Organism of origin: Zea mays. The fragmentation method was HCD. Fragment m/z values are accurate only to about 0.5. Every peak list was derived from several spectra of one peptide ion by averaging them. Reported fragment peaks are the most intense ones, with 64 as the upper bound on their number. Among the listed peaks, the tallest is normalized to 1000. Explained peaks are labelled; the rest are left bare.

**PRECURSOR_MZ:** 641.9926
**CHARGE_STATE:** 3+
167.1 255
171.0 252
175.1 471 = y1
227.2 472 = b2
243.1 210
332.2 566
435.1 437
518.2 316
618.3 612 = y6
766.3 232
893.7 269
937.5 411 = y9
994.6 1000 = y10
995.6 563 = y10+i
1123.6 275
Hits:
* IIPSFMLQGGDFTLGDGR (probable)
Mods: none; Molecular formula: C86H134N22O26S; Monoisotopic mass: 1922.9560 Da; Explained intensity: 56%; Cleavages seen: 5 of 17